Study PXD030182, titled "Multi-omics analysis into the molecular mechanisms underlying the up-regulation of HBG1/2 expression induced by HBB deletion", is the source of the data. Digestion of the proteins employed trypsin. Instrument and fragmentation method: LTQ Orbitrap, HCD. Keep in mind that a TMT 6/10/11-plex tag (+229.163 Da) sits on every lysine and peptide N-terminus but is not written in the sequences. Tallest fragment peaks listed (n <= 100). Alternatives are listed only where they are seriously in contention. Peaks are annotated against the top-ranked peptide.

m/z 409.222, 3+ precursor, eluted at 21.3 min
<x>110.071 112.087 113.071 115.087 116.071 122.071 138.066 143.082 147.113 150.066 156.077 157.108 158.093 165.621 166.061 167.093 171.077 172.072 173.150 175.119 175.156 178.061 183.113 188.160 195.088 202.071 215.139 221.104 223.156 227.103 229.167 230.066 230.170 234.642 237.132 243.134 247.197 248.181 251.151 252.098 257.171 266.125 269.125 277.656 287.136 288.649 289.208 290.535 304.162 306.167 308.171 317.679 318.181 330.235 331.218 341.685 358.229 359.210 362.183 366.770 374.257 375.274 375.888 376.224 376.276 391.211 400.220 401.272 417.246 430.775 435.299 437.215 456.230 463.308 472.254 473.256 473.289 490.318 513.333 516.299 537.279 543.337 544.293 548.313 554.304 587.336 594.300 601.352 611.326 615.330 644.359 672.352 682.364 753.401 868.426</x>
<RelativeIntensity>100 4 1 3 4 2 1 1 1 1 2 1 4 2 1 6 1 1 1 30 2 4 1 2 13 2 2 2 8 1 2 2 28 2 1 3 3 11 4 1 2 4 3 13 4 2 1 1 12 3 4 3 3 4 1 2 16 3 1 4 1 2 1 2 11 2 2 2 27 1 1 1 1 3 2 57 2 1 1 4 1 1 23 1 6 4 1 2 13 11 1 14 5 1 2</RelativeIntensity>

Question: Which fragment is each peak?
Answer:
110.071  immonium H
112.087  immonium R-NH3
115.087  AA-CO internal
143.082  AA internal
157.108  y1-H2O
158.093  y1-NH3
167.093  GH-CO internal
175.119  y1
195.088  GH internal
215.139  IE-CO internal
223.156  HI-CO internal
230.170  cleaved tag
243.134  IE internal
251.151  HI internal
266.125  AGH internal
277.656  y4++
287.136  y2-NH3
304.162  y2
306.167  y5++
308.171  GHI internal
330.235  a1
341.685  y6++
358.229  b1
400.220  y3-NH3
417.246  y3
437.215  GHIE internal
456.230  b2-NH3
473.256  b2
516.299  a3
537.279  y4-NH3
544.293  b3
554.304  y4
587.336  a4
594.300  y5-NH3
611.326  y5
615.330  b4
644.359  a5
672.352  b5
682.364  y6
753.401  y7
868.426  y8

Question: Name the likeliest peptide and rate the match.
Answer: QDAAGHIER, 99%

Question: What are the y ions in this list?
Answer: y1, y2, y3, y4, y5, y6, y7 and y8.

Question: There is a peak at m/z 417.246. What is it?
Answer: Assignment for m/z 417.246: y3, i.e. the last 3 residues (IER), charge 1+.

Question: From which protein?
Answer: Zinc finger protein 106 (ZNF106, Q9H2Y7), residues 1865 to 1873.

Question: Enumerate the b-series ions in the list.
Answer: b1, b2, b3, b4 and b5.